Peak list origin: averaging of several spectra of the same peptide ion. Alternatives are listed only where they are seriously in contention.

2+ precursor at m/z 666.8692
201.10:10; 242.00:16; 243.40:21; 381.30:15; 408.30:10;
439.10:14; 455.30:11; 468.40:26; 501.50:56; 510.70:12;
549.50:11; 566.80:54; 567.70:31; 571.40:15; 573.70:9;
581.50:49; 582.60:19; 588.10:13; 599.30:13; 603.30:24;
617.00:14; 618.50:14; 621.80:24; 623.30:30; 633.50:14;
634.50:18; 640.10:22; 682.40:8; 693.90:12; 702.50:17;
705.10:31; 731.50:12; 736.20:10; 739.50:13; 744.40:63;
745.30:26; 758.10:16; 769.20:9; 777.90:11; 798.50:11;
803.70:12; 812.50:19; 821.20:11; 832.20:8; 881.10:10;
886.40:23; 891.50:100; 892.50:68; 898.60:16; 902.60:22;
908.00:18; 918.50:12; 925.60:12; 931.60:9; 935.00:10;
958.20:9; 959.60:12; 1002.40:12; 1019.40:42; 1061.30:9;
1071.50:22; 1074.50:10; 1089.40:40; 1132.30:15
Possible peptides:
* SLLQFYLSHPK 99%
PTMs: none | Theoretical neutral mass: 1331.7238 Da | Matched intensity: 46% | Bond coverage: 8 of 10 | Taxon: Schizosaccharomyces pombe
Fragment annotation: y7 = 891.50; y7 13C = 892.50; y6 = 744.40; y8-H2O 2+ = 501.50; y9 2+ = 566.80; y5 = 581.50; y8 = 1019.40; b9 = 1089.40; y4 = 468.40; y6 13C = 745.30; b9-H2O = 1071.50; y5 13C = 582.60; y3 = 381.30; b5-H2O = 571.40; b2 = 201.10

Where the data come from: Origin (species): Schizosaccharomyces pombe. Fragmented by CID. Fragment tolerance: 0.5 m/z.